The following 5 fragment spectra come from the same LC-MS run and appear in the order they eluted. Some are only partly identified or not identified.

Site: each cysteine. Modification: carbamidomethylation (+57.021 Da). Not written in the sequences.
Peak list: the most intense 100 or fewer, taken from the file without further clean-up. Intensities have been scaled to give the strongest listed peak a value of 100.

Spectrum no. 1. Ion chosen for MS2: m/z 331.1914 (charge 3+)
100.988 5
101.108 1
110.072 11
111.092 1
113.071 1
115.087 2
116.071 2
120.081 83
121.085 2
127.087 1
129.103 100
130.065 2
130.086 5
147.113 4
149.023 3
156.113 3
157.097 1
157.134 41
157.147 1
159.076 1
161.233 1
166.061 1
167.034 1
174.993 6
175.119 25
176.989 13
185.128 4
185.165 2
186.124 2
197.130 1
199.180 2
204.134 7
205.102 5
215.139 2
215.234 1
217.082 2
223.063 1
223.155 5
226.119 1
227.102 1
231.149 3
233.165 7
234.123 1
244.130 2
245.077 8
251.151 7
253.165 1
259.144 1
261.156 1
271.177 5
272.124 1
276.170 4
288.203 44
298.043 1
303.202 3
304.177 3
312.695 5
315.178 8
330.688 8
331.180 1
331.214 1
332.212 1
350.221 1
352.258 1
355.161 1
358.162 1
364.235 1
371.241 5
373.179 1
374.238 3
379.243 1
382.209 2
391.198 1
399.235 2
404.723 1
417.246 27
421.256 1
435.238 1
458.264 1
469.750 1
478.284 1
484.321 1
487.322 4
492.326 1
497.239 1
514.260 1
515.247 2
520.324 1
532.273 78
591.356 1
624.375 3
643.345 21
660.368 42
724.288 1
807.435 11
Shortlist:
#1 KIAFDEIR (90%)
Modifications: none
Measured neutral mass: 990.552 Da
Peak labels:
a1: 101.108
imm F: 120.081
imm F iso1: 121.085
int IA-CO: 157.134
y1: 175.119
int IA: 185.128
int DE-CO: 217.082
int DE: 245.077
y2-NH3: 271.177
y2: 288.203
int DEI: 358.162
y3-H2O: 399.235
y3: 417.246
y4-H2O: 514.260
y4-NH3: 515.247
y4: 532.273

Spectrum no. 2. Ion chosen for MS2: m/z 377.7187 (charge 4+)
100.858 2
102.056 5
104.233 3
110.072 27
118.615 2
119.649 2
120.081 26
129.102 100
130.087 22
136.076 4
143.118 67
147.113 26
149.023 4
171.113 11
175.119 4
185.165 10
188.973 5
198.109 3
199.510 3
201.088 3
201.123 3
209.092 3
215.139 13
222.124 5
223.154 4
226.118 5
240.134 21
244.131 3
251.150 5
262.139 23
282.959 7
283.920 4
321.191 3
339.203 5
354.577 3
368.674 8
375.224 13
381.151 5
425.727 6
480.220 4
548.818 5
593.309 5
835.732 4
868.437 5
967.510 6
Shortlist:
#1 AVIEKVENHLIDK (95%)
Modifications: none
Measured neutral mass: 1506.846 Da
Peak labels:
imm E: 102.056
imm H: 110.072
y1-H2O: 129.102
y1-NH3: 130.087
a2: 143.118
y1: 147.113
b2: 171.113
int HL-CO: 223.154
y2-H2O: 244.131
int HL: 251.150
y2: 262.139
y3: 375.224
int ENH: 381.151
y7-H2O^2: 425.727
int VENH: 480.220
y8: 967.510

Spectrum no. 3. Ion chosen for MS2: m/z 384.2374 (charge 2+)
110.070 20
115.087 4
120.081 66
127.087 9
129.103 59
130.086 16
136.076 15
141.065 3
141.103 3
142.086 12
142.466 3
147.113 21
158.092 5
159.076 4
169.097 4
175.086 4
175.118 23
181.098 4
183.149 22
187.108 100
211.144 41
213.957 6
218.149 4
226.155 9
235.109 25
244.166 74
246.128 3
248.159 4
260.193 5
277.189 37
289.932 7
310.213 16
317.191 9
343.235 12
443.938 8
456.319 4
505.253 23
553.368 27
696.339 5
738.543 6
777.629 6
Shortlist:
#1 DVPLVPK (90%)
Modifications: none
Measured neutral mass: 766.460 Da
Peak labels:
y1-H2O: 129.103
y1-NH3: 130.086
y1: 147.113
int PL-CO: 183.149
a2: 187.108
int PL: 211.144
y2-H2O: 226.155
y2: 244.166
y5^2: 277.189
int VPL: 310.213
y3: 343.235
y4: 456.319
y5: 553.368

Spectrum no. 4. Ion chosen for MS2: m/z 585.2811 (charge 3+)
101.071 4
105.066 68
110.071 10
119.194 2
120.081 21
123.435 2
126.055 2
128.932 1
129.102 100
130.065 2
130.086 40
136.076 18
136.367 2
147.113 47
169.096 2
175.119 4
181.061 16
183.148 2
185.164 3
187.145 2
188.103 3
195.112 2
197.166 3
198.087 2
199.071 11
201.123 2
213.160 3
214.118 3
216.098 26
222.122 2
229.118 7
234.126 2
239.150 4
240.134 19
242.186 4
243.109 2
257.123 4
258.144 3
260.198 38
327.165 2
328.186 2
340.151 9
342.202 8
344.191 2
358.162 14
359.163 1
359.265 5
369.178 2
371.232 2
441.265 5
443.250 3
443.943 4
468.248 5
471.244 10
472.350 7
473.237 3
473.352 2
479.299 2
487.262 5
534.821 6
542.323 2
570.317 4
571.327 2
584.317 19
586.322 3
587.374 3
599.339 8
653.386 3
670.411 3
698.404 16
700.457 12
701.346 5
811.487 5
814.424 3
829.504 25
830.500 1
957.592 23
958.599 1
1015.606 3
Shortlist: not identified
Measured neutral mass: 1752.821 Da

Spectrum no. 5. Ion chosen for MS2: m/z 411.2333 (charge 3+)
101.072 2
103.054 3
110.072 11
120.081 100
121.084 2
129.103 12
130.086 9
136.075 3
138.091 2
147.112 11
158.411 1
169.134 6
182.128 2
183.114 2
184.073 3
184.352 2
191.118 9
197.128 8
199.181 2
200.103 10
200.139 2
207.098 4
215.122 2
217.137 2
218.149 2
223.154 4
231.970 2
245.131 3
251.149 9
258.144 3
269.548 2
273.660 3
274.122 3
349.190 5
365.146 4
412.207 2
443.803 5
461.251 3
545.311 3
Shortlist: unassigned
Measured neutral mass: 1230.678 Da

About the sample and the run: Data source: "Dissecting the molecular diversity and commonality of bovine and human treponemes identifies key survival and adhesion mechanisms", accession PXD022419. Conditions of this sample: material: cell pellet. The proteins underwent trypsin digestion. Data were collected on Q Exactive.